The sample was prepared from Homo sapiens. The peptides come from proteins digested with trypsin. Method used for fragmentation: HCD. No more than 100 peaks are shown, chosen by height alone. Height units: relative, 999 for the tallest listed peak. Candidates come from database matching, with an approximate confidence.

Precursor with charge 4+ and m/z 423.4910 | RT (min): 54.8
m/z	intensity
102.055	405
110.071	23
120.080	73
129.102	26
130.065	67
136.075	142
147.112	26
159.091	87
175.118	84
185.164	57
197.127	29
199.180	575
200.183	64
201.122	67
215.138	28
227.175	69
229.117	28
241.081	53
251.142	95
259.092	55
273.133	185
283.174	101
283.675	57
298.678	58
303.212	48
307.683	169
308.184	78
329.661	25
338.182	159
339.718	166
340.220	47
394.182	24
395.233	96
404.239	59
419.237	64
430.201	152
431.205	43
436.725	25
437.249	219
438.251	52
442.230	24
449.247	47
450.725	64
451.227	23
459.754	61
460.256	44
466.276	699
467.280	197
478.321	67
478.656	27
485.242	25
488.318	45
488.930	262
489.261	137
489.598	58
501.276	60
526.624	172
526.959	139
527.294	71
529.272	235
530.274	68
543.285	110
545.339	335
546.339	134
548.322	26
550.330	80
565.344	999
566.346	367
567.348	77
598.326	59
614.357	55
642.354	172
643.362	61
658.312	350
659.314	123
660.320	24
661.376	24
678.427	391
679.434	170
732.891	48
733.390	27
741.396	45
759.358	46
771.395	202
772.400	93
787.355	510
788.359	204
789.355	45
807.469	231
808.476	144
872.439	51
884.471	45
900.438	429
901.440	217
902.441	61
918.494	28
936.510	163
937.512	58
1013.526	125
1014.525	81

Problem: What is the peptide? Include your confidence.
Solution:
  LIGRDTVEEIVYRK, 0.99

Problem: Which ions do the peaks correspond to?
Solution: 147.112 [y(1)]; 303.212 [y(2)]; 466.276 [y(3)]; 565.344 [y(4)]; 283.174 [y(4)(2+)]; 678.427 [y(5)]; 339.718 [y(5)(2+)]; 807.469 [y(6)]; 404.239 [y(6)(2+)]; 936.510 [y(7)]; 732.891 [y(12)(2+)]; 488.930 [y(12)(3+)]; 526.624 [y(13)(3+)]; 227.175 [b(2)]; 884.471 [b(8)]; 1013.526 [b(9)]; 129.102 [y(1)-H2O]; 449.247 [y(3)-NH3]; 548.322 [y(4)-NH3]; 395.233 [y(6)-H2O(2+)]; 918.494 [y(7)-H2O]; 459.754 [y(7)-H2O(2+)]; 199.180 [a(2)]; 419.237 [precursor-NH3(4+)]; 201.122 [internal TV]; 229.117 [internal VE]; 241.081 [internal EE-H2O]; 259.092 [internal EE]; 430.201 [internal GRDT]; 102.055 [Imm-E]; 136.075 [Imm-Y]; 200.183 [a(2) isotope]; 283.675 [y(4)(2+) isotope]; 340.220 [y(5)(2+) isotope]; 431.205 [internal GRDT isotope]; 460.256 [y(7)-H2O(2+) isotope]; 467.280 [y(3) isotope]; 489.261 [y(12)(3+) isotope]; 489.598 [y(12)(3+) 2nd isotope]; 526.959 [y(13)(3+) isotope]; 527.294 [y(13)(3+) 2nd isotope]; 566.346 [y(4) isotope]; 567.348 [y(4) 2nd isotope]; 679.434 [y(5) isotope]; 733.390 [y(12)(2+) isotope]; 808.476 [y(6) isotope]; 937.512 [y(7) isotope]; 1014.525 [b(9) isotope]

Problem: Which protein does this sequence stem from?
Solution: Chromodomain-helicase-DNA-binding protein 1-like (CHD1L, Q86WJ1), residues 469 to 482.

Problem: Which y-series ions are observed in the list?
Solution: y1, y2, y3, y4, y5, y6, y7, y12 and y13.

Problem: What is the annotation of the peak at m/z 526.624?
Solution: At m/z 526.624: y(13)(3+), corresponding to the last 13 residues (IGRDTVEEIVYRK), charge 3+.

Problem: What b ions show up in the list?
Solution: b2, b8 and b9.